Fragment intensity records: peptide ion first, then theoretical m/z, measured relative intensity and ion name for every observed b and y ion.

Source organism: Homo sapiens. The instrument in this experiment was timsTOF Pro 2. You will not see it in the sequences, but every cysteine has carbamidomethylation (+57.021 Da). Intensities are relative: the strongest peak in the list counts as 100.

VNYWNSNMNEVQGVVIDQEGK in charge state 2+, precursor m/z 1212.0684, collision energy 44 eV
• pk 563.261 68 (b4)
• pk 576.262 100 (y5)
• pk 677.304 22 (b5)
• pk 689.346 62 (y6)
• pk 764.336 36 (b6)
• pk 788.415 66 (y7)
• pk 944.505 70 (y9)
• pk 1072.563 80 (y10)
• pk 1414.717 10 (y13)
• pk 1479.632 26 (b12)
• pk 1545.758 32 (y14)

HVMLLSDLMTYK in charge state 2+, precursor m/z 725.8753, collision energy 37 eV
• pk 237.135 73 (b2)
• pk 310.176 45 (y2)
• pk 368.175 60 (b3)
• pk 411.224 65 (y3)
• pk 481.259 68 (b4)
• pk 542.264 34 (y4)
• pk 594.343 45 (b5)
• pk 655.348 36 (y5)
• pk 681.375 46 (b6)
• pk 770.375 26 (y6)
• pk 796.402 32 (b7)
• pk 857.407 21 (y7)
• pk 909.486 23 (b8)
• pk 970.491 77 (y8)
• pk 1040.527 14 (b9)
• pk 1083.575 100 (y9)
• pk 1141.574 28 (b10)
• pk 1214.616 18 (y10)
• pk 1313.684 38 (y11)

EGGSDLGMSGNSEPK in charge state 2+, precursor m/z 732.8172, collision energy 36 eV
• pk 244.166 54 (y2)
• pk 373.208 81 (y3)
• pk 559.236 79 (b6)
• pk 574.283 81 (y5)
• pk 616.257 54 (b7)
• pk 631.305 30 (y6)
• pk 718.337 79 (y7)
• pk 747.298 65 (b8)
• pk 834.330 35 (b9)
• pk 849.377 75 (y8)
• pk 891.351 50 (b10)
• pk 906.399 100 (y9)
• pk 1019.483 19 (y10)
• pk 1134.510 33 (y11)
• pk 1221.542 44 (y12)

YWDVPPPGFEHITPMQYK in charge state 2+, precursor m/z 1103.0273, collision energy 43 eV
• pk 310.176 100 (y2)
• pk 350.150 54 (b2)
• pk 465.177 10 (b3)
• pk 564.245 50 (b4)
• pk 661.298 63 (b5)
• pk 666.328 78 (y5)
• pk 1350.651 31 (y11)

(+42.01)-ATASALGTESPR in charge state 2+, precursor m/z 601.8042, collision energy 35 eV
• pk 286.140 31 (b3)
• pk 488.246 15 (y4)
• pk 557.293 25 (b6)
• pk 614.314 12 (b7)
• pk 759.400 100 (y7)
• pk 830.437 28 (y8)
• pk 844.405 46 (b9)
• pk 917.469 8 (y9)
• pk 988.506 15 (y10)
• pk 1089.553 7 (y11)

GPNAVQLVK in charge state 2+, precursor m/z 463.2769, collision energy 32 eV
• pk 246.181 22 (y2)
• pk 340.162 100 (b4)
• pk 359.265 51 (y3)
• pk 439.230 74 (b5)
• pk 487.324 80 (y4)
• pk 586.392 62 (y5)
• pk 657.429 58 (y6)
• pk 680.373 53 (b7)
• pk 771.472 50 (y7)

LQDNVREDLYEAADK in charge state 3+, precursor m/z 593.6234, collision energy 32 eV
• pk 242.150 35 (b2)
• pk 404.214 65 (y4)
• pk 405.206 65 (y7^2+)
• pk 485.733 71 (b8^2+)
• pk 533.257 100 (y5)
• pk 605.291 68 (y10^2+)
• pk 696.320 72 (y6)
• pk 759.365 45 (b13^2+)
• pk 769.360 79 (y13^2+)
• pk 809.404 25 (y7)
• pk 833.389 93 (y14^2+)
• pk 924.431 19 (y8)
• pk 970.459 30 (b8)
• pk 1053.474 58 (y9)

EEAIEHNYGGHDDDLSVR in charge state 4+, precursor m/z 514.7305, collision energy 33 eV
• pk 259.092 57 (b2)
• pk 361.219 62 (y3)
• pk 412.183 68 (b7^2+)
• pk 474.303 69 (y4)
• pk 478.725 100 (y8^2+)
• pk 507.236 50 (y9^2+)
• pk 535.747 8 (y10^2+)
• pk 589.330 53 (y5)
• pk 617.278 57 (y11^2+)
• pk 674.300 56 (y12^2+)
• pk 704.357 79 (y6)
• pk 742.829 47 (y13^2+)
• pk 819.384 85 (y7)
• pk 956.443 33 (y8)
• pk 1013.465 50 (y9)
• pk 1070.486 78 (y10)
• pk 1233.549 44 (y11)
• pk 1347.592 54 (y12)

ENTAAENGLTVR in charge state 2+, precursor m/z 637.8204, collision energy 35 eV
• pk 274.187 47 (y2)
• pk 345.140 76 (b3)
• pk 375.235 60 (y3)
• pk 487.215 36 (b5)
• pk 488.319 35 (y4)
• pk 545.341 77 (y5)
• pk 659.383 79 (y6)
• pk 787.322 32 (b8)
• pk 788.426 76 (y7)
• pk 859.463 100 (y8)
• pk 930.500 50 (y9)
• pk 1031.548 74 (y10)